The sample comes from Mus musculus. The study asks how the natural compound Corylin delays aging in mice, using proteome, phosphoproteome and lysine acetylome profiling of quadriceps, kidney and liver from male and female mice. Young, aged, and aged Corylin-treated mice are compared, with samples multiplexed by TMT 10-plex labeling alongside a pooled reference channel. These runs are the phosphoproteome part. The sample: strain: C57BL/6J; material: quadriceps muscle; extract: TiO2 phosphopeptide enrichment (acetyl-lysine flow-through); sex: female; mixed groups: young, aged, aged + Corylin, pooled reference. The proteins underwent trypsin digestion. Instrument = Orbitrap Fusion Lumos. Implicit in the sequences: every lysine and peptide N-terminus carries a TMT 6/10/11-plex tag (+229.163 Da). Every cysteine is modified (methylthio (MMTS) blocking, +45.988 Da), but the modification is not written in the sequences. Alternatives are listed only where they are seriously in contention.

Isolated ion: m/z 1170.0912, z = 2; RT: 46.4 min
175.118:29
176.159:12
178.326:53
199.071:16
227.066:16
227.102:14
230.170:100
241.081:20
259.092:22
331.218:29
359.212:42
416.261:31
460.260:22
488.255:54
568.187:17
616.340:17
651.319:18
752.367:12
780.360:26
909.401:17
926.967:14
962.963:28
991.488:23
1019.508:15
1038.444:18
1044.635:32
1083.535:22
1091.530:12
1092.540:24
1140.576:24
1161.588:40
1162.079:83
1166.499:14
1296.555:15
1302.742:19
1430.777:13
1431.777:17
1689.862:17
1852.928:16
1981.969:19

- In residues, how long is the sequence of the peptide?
  15 amino acid residues.

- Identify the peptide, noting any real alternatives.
  1) EQ[Deamidated]YEEEQEAKAELQR	firm

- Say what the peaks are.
  175.118 y1+
416.261 y3+
616.340 y5+
1044.635 y7+
1430.777 y10+
359.212 b1+
488.255 b2+
651.319 b3+
780.360 b4+
909.401 b5+
1038.444 b6+
1166.499 b7+
331.218 a1+
460.260 a2+
752.367 a4+
1161.588 prec-NH3++
230.170 cleaved tag
1162.079 prec-NH3++ M+1
1431.777 y10+ M+1

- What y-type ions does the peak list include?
  y1, y3, y5, y7 and y10.